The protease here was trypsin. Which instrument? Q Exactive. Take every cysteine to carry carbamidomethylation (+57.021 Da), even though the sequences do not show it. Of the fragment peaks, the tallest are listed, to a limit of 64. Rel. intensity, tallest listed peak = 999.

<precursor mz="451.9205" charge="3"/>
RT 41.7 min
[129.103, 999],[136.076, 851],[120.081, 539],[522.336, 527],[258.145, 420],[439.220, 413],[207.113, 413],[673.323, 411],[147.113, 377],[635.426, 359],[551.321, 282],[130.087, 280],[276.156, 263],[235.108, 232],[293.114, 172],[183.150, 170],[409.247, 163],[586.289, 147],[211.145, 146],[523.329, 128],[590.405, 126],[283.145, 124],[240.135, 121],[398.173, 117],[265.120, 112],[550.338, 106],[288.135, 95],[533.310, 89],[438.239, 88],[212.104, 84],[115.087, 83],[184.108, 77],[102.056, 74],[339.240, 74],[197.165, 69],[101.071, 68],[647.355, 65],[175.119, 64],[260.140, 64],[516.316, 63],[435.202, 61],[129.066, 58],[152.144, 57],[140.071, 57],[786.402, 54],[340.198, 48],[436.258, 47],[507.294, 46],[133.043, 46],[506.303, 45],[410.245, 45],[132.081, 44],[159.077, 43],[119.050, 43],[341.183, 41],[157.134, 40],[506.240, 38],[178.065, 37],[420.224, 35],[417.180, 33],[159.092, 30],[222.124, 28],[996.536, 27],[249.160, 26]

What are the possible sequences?
1) QTKPLISFYEK [almost certain]

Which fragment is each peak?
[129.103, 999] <y1-H2O>,[136.076, 851] <Imm-Y>,[120.081, 539] <Imm-F>,[522.336, 527] <unassigned>,[258.145, 420] <y2-H2O>,[439.220, 413] <y3>,[207.113, 413] <internal-SF-CO>,[673.323, 411] <y5>,[147.113, 377] <y1>,[635.426, 359] <unassigned>,[551.321, 282] <b5-NH3>,[130.087, 280] <y1-NH3>,[276.156, 263] <y2>,[235.108, 232] <internal-SF>,[293.114, 172] <internal-YE>,[183.150, 170] <internal-PL-CO>,[409.247, 163] <unassigned>,[586.289, 147] <y4>,[211.145, 146] <internal-PL>,[523.329, 128] <unassigned>,[590.405, 126] <unassigned>,[283.145, 124] <unassigned>,[240.135, 121] <unassigned>,[398.173, 117] <internal-SFY>,[265.120, 112] <internal-YE-CO>,[550.338, 106] <b5-H2O>,[288.135, 95] <unassigned>,[533.310, 89] <unassigned>,[438.239, 88] <b4-NH3>,[212.104, 84] <b2-H2O>,[115.087, 83] <unassigned>,[184.108, 77] <unassigned>,[102.056, 74] <Imm-E>,[339.240, 74] <internal-KPL>,[197.165, 69] <unassigned>,[101.071, 68] <a1>,[647.355, 65] <unassigned>,[175.119, 64] <unassigned>,[260.140, 64] <unassigned>,[516.316, 63] <unassigned>,[435.202, 61] <unassigned>,[129.066, 58] <unassigned>,[152.144, 57] <unassigned>,[140.071, 57] <unassigned>,[786.402, 54] <y6>,[340.198, 48] <b3-H2O>,[436.258, 47] <unassigned>,[507.294, 46] <unassigned>,[133.043, 46] <unassigned>,[506.303, 45] <unassigned>,[410.245, 45] <unassigned>,[132.081, 44] <unassigned>,[159.077, 43] <unassigned>,[119.050, 43] <unassigned>,[341.183, 41] <b3-NH3>,[157.134, 40] <unassigned>,[506.240, 38] <unassigned>,[178.065, 37] <unassigned>,[420.224, 35] <unassigned>,[417.180, 33] <unassigned>,[159.092, 30] <unassigned>,[222.124, 28] <unassigned>,[996.536, 27] <y8>,[249.160, 26] <unassigned>

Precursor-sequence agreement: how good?
The m/z should be 451.9186 in theory, so the error is +4.2 ppm.

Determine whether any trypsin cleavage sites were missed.
None.